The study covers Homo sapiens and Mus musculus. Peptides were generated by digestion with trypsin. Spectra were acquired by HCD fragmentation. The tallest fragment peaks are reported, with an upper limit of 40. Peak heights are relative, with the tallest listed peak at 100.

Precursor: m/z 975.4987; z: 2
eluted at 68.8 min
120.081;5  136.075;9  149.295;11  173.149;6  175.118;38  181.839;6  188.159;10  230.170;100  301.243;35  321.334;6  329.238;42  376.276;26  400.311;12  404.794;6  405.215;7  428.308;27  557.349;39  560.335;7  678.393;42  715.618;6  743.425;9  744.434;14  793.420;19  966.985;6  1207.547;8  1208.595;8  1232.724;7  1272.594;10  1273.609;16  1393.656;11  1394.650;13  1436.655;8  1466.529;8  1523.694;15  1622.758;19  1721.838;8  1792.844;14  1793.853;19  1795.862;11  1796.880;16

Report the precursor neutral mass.
1948.983 Da, which is the difference m/z − 1.00728 multiplied by 2.

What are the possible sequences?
{"[TMT6plex]-VVEWGNQDDYQLVR": "confident, 99%"}

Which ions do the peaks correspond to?
imm(Y) 136.075; y1 175.118; tag ion 230.170; a1 301.243; b1 329.238; a2 400.311; int(YQL) 405.215; b2 428.308; b3 557.349; y5 678.393; b4 743.425; y6 793.420; p-NH3++ 966.985; y10 1207.547; b9 1272.594; y11 1393.656; y11 isotope 1394.650

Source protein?
Casein kinase II subunit alpha (CSNK2A1, P68400, Homo sapiens), residues 30 to 43; the same sequence is also encoded elsewhere (other genes: 2).

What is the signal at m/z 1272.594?
The ion observed at m/z 1272.594 is b9. It represents the first 9 residues (VVEWGNQDD), charge 1+.

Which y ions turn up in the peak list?
y1, y5, y6, y10 and y11.

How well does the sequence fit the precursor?
theoretical_mz=975.4996; error=-0.9 ppm.